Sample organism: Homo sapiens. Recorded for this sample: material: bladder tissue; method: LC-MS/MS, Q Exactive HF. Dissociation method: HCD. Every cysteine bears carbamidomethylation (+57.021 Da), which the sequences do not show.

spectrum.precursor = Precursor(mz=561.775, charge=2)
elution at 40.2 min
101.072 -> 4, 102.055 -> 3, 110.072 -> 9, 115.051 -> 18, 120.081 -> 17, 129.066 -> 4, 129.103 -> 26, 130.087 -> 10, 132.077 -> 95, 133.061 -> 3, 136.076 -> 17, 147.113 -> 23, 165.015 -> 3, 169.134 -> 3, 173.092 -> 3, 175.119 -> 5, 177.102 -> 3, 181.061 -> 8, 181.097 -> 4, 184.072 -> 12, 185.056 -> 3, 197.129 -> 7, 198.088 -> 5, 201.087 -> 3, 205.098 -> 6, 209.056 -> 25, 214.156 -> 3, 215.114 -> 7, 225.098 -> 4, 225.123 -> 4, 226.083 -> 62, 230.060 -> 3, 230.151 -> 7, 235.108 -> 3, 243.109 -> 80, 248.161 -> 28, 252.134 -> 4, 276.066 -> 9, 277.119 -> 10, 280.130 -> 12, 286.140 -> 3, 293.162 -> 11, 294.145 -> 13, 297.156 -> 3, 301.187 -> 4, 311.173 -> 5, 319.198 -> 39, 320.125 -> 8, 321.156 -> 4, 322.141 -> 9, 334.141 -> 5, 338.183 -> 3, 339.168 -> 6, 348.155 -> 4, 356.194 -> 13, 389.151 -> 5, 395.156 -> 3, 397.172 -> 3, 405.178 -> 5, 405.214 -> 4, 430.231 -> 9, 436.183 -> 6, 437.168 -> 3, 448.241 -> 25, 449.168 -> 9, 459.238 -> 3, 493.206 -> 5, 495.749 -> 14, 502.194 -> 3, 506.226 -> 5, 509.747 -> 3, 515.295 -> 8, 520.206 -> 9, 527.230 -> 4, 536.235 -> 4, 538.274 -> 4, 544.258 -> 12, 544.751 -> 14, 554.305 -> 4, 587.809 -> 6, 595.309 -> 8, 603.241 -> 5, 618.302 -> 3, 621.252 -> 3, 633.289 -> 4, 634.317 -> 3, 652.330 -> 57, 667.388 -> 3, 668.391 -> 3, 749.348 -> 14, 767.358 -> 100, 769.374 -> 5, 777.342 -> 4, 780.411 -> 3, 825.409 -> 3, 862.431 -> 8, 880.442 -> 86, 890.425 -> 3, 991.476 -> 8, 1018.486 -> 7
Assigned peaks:
ion	m/z
y1 +K	147.113
y2 +T	248.161
y3 +A	319.198
y4 +E	448.241
y5 +F	595.309
y6 +G	652.330
y7 +D	767.358
y8 +L	880.442
b2 +NQ	243.109
b3 +L	356.194
y1-H2O	129.103
y1-NH3	130.087
y2-H2O	230.151
y3-H2O	301.187
y4-H2O	430.231
y6-H2O	634.317
y7-H2O	749.348
y8-H2O	862.431
y9-NH3	991.476
y9-H2O++	495.749
b2-H2O	225.098
b2-NH3	226.083
b3-H2O	338.183
b3-NH3	339.168
a2	215.114
internal AT	173.092
internal GF-CO	177.102
internal EA	201.087
internal GF	205.098
internal FE	277.119
internal LDG	286.140
internal DGF	320.125
internal GFE	334.141
internal FEA	348.155
internal GFEA	405.178
internal DGFE	449.168
Imm-Q	101.072
Imm-E	102.055
Imm-F	120.081
Leading candidate: NQLDGFEATK
Estimated confidence: 0.99
Molecular formula: C48H75N13O18; Share of listed intensity explained: 61%; Bond coverage: 8 of 9; Organism: Homo sapiens; Precursor neutral mass: 1121.535 Da